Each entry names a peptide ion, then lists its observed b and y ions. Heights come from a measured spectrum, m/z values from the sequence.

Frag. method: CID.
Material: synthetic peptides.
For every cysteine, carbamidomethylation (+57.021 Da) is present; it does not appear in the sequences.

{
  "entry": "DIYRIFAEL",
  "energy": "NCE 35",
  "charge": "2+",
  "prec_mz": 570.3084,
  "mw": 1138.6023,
  "mz_values": [504.76, 808.44, 1008.51, 879.47, 661.37, 332.18, 911.50, 548.28, 479.25, 229.12, 261.14, 440.24, 592.33, 748.44, 456.25, 392.18, 331.19, 1024.58],
  "intensity_values": [100, 51, 42, 39, 19, 18, 18, 14, 14, 12, 10, 9, 6, 4, 2, 2, 1, 1],
  "assignment": ["b8++", "b6", "b8", "b7", "b5", "y3", "y7", "b4", "y4", "b2", "y2", "b7++", "y5", "y6", "y7++", "b3", "b5++", "y8"]
}

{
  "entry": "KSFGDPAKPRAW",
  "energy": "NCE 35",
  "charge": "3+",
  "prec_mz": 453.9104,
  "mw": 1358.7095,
  "mz_values": [413.24, 616.31, 535.25, 529.29, 572.80, 703.34, 657.38, 499.26, 329.20, 825.47, 728.42, 265.15, 364.71, 432.24, 470.75, 216.13, 216.62, 205.10, 632.30, 416.22, 276.13, 831.44, 363.20, 420.22, 316.66, 997.52, 268.13, 940.50, 182.10, 464.75, 1084.59],
  "intensity_values": [100, 76, 26, 17, 13, 4, 3, 3, 2, 1, 1, 1, 1, 1, 1, 1, 1, 1, 1, 1, 1, 1, 1, 1, 1, 1, 1, 1, 1, 1, 1],
  "assignment": ["y7++", "y11++", "b5", "y4", "y10++", "b7", "y5", "y9++", "y5++", "y7", "y6", "y4++", "y6++", "y3", "y8++", "b2", "y3++", "y1", "b6", "b8++", "y2", "b8", "b3", "b4", "b6++", "y9", "b5++", "y8", "b3++", "b9++", "b10"]
}

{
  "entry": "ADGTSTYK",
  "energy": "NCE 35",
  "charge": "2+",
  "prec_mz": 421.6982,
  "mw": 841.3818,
  "mz_values": [656.33, 498.26, 187.07, 244.09, 310.18, 147.11, 771.35, 599.30, 411.22, 386.18, 696.28, 345.14, 533.22, 300.16, 432.17],
  "intensity_values": [100, 48, 33, 16, 12, 11, 10, 10, 9, 8, 6, 5, 5, 4, 1],
  "assignment": ["y6", "y4", "b2", "b3", "y2", "y1", "y7", "y5", "y3", "y7++", "b7", "b4", "b6", "y5++", "b5"]
}

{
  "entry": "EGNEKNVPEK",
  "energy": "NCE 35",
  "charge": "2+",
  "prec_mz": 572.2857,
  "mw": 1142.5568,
  "mz_values": [373.21, 507.76, 771.36, 997.46, 714.41, 479.25, 586.32, 843.46, 276.16, 472.28, 868.42, 430.16, 672.29, 422.23, 301.11, 386.19, 357.71, 293.66, 957.50],
  "intensity_values": [100, 52, 49, 29, 26, 22, 14, 14, 13, 10, 10, 7, 6, 6, 5, 4, 2, 2, 1],
  "assignment": ["y3", "y9++", "b7", "b9", "y6", "y8++", "y5", "y7", "y2", "y4", "b8", "b4", "b6", "y7++", "b3", "b7++", "y6++", "y5++", "y8"]
}

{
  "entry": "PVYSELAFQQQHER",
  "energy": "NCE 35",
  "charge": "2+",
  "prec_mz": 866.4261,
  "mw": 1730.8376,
  "mz_values": [972.46, 1043.50, 768.37, 825.40, 1156.59, 697.34, 760.39, 689.35, 569.28, 441.22, 576.27, 1372.66, 907.46, 1285.63, 1035.51, 1428.69, 1557.73, 1291.63, 360.19, 1535.72, 817.90, 686.83, 1163.57, 304.16, 447.22, 643.32, 578.80, 522.25, 779.37, 486.74, 1634.79],
  "intensity_values": [100, 94, 70, 68, 47, 41, 30, 22, 20, 20, 19, 18, 16, 14, 14, 13, 11, 10, 10, 10, 10, 9, 9, 8, 5, 3, 2, 2, 1, 1, 1],
  "assignment": ["y7", "y8", "y12++", "y6", "y9", "y5", "b7", "b6", "y4", "y3", "b5", "y11", "b8", "y10", "b9", "b12", "b13", "b11", "b3", "y12", "y13++", "y11++", "b10", "y2", "b4", "y10++", "y9++", "y8++", "b13++", "y7++", "y13"]
}

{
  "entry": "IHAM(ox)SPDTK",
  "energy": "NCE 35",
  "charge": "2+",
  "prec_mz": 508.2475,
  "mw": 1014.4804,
  "mz_values": [765.34, 768.33, 451.71, 248.16, 251.15, 694.31, 460.24, 469.22, 547.27, 322.19, 869.38, 363.19, 235.12, 435.19, 147.11, 327.16, 274.14, 384.67, 902.40],
  "intensity_values": [100, 82, 65, 57, 56, 18, 17, 13, 13, 11, 9, 6, 6, 5, 3, 3, 2, 2, 1],
  "assignment": ["y7", "b7", "y8++", "y2", "b2", "y6", "y4", "b4", "y5", "b3", "b8", "y3", "b4++", "b8++", "y1", "b6++", "y5++", "b7++", "y8"]
}

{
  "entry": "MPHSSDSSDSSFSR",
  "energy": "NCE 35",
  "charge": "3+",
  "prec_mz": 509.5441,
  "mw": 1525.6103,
  "mz_values": [472.67, 409.22, 583.28, 496.25, 698.29, 698.31, 559.71, 415.16, 262.15, 742.28, 292.15, 829.31, 453.19, 393.17, 349.66, 944.34, 649.77, 655.25, 633.24, 436.69, 785.34, 175.12, 248.63, 494.20, 328.13, 371.64, 205.11, 1031.37, 872.37, 676.76, 581.24, 366.16, 516.19, 987.40, 540.22, 537.72, 229.10, 1118.41, 227.10],
  "intensity_values": [100, 78, 59, 55, 45, 45, 19, 18, 16, 15, 14, 13, 10, 10, 10, 10, 9, 9, 9, 7, 7, 4, 4, 4, 4, 3, 3, 3, 3, 2, 2, 2, 2, 2, 2, 2, 1, 1, 1],
  "assignment": ["b9++", "y3", "y5", "y4", "y13++", "y6", "b11++", "b8++", "y2", "b7", "y5++", "b8", "b4", "y7++", "y6++", "b9", "y12++", "b6", "b12++", "y8++", "y7", "y1", "y4++", "y9++", "b6++", "b7++", "y3++", "b10", "y8", "b13++", "y11++", "b3", "b10++", "y9", "b5", "y10++", "b2", "b11", "b4++"]
}

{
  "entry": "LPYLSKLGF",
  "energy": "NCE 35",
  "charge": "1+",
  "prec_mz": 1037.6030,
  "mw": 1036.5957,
  "mz_values": [815.50, 702.42, 872.52, 664.40, 574.32, 374.21, 827.47, 551.32, 487.29, 464.29, 924.52, 336.19],
  "intensity_values": [100, 62, 56, 13, 12, 12, 11, 10, 10, 7, 6, 1],
  "assignment": ["b7", "b6", "b8", "y6", "b5", "b3", "y7", "y5", "b4", "y4", "y8", "y3"]
}